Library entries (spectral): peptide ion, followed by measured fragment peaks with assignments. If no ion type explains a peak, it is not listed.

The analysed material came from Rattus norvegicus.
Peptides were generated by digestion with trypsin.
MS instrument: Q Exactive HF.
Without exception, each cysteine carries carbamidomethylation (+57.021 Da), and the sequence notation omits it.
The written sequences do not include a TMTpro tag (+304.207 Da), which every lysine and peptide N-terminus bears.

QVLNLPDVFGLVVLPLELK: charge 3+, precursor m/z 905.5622
```text
120.0807 [9] <imm. F>
183.1490 [5] <internal-LP-CO>
211.1441 [4] <internal-LP>
213.0869 [10] <internal-PD>
305.2145 [3] <intact tag>
312.1554 [10] <internal-PDV>
326.1709 [3] <internal-LPD>
340.1865 [4] <internal-PLE>
433.2731 [4] <b1>
451.3197 [23] <y1>
516.2443 [10] <internal-PDVFG>
532.3411 [6] <b2>
564.4037 [15] <y2>
629.3293 [3] <internal-PDVFGL>
645.4250 [12] <b3>
693.4465 [12] <y3>
759.4683 [30] <b4>
806.5315 [5] <y4>
844.5569 [4] <a5>
872.5519 [100] <b5>
903.5829 [76] <y5>
1016.6674 [14] <y6>
1067.6050 [3] <b7-NH3>
1084.6324 [23] <b7>
1115.7363 [8] <y7>
1155.7054 [5] <a8>
1166.6738 [2] <b8-NH3>
1183.7000 [34] <b8>
1214.8033 [2] <y8>
1330.7688 [13] <b9>
1370.7665 [2] <b10-NH3>
1387.7916 [31] <b10>
1500.8748 [5] <b11>
```
Conf.: 99%

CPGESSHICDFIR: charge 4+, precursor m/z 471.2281
```text
110.0712 [55] <imm. H>
120.0807 [11] <imm. F>
155.0815 [5] <internal-PG>
158.0923 [5] <y1-NH3>
175.1188 [28] <y1>
276.0649 [5] <internal-CD>
288.2030 [6] <y2>
305.2143 [7] <intact tag>
423.1332 [7] <internal-CDF>
435.2710 [32] <y3>
521.2408 [5] <b7-H2O++>
550.2980 [21] <y4>
693.3015 [4] <y5-NH3>
710.3287 [100] <y5>
823.4127 [62] <y6>
960.4712 [19] <y7>
1031.4886 [7] <a7>
1047.5026 [7] <y8>
1059.4844 [5] <b7>
1116.5238 [4] <y9-H2O>
1302.5894 [7] <y11-H2O>
1399.6428 [5] <y12-H2O>
```
Conf.: 99%

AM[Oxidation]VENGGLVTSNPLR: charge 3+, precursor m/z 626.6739
```text
175.1189 [31] <y1>
305.2144 [34] <intact tag>
368.2291 [15] <y3-NH3>
376.2518 [30] <b1>
385.2557 [15] <y3>
523.2872 [69] <b2>
586.3306 [30] <y5>
594.3608 [12] <a3>
622.3550 [41] <b3>
687.3779 [100] <y6>
751.3972 [18] <b4>
786.4468 [91] <y7>
899.5305 [15] <y8>
915.4850 [13] <b7-CH4SO>
922.4616 [36] <b6>
962.4582 [17] <b7-NH3>
979.4836 [39] <b7>
1013.5756 [20] <y10>
1127.6179 [25] <y11>
```
Conf.: 99%